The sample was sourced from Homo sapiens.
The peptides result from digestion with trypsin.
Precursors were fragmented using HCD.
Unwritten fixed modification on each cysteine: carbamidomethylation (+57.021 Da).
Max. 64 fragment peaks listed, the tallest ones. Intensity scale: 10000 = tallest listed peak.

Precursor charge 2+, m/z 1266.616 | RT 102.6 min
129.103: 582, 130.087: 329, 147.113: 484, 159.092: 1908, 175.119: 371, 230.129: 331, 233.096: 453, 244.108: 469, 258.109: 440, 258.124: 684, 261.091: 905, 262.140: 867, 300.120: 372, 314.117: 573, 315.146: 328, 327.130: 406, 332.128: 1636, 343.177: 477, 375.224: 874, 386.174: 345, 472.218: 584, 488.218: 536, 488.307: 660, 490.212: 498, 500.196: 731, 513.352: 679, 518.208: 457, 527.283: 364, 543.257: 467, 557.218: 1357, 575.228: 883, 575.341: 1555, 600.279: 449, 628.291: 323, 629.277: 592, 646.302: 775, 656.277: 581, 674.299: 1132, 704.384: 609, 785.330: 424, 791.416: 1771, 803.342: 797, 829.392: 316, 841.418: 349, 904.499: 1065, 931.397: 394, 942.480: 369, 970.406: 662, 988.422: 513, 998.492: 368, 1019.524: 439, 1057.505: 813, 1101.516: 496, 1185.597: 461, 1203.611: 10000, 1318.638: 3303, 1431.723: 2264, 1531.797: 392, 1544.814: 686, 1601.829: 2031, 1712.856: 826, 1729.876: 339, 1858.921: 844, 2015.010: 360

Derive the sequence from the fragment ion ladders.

The precursor sits at m/z 1266.616 with charge 2+, so the neutral mass is 2531.217 Da.

y fragments, read from the C-terminus, starting with one water and one proton (19.018):
y1 147.113: +128.095 = K
y2 262.140: +115.027 = D
y3 375.224: +113.084 = L/I
y4 488.307: +113.083 = L/I
y5 575.341: +87.034 = S
y6 704.384: +129.043 = E
y7 791.416: +87.032 = S
y8 904.499: +113.083 = L/I
y9 1019.524: +115.025 = D
y11 1203.611: +184.087 = a mass that would fit P + S
y12 1318.638: +115.027 = D
y13 1431.723: +113.085 = L/I
y14 1544.814: +113.091 = L/I
y15 1601.829: +57.015 = G
y16 1729.876: +128.047 = Q
y17 1858.921: +129.045 = E
y ion 2015.010: +156.089 = a mass that would fit R, or G + V
The whole peptide (MH+) lies 517.21 above the last y ion, matching unidentified residues

b-ion series, N-terminus onward, starting at 1.007 (a proton):
b2 261.091: +260.084 = a mass that would fit E + M
b3 332.128: +71.037 = A
b4 518.208: +186.080 = W
b5 575.228: +57.020 = G
b6 674.299: +99.071 = V
b7 803.342: +129.043 = E
b8 931.397: +128.055 = Q
b9 988.422: +57.025 = G

Putting the steps together: <gap 260.084>AWGVEQGLLD<gap 184.087>DLSESLLDK. This is not a full sequence. Each L may be isoleucine.

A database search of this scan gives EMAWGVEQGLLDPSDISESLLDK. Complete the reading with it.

260.084 Da is EM, whose residues add up to 260.083.
184.087 Da is PS, whose residues add up to 184.085.
Whole peptide: calculated 2531.210 Da, measured 2531.217.

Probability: 99%
Ions assigned: 1203.61: y11; 1318.64: y12; 1431.72: y13; 1601.83: y15; 159.09: immonium W; 791.42: y7; 332.13: b3; 575.34: y5; 557.22: b5-H2O; 674.30: b6; 904.50: y8; 261.09: b2; 575.23: b5; 375.22: y3; 262.14: y2; 1858.92: y17; 1712.86: y16-NH3; 803.34: b7; 646.30: a6; 500.20: b4-H2O; 1544.81: y14; 258.12: int AW; 970.41: b9-H2O; 488.31: y4; 704.38: y6; 629.28: int PSDISE; 472.22: int WGVE; 129.10: y1-H2O; 314.12: b3-H2O; 988.42: b9; 490.21: a4; 147.11: y1; 343.18: int WGV; 244.11: int WG; 1185.60: y11-H2O; 518.21: b4; 233.10: a2; 258.11: int EQ; 1019.52: y9; 785.33: b7-H2O; 931.40: b8; 300.12: int DPS; 2015.01: y19; 1729.88: y16; 230.13: int AW-CO; 130.09: y1-NH3; 315.15: int AWG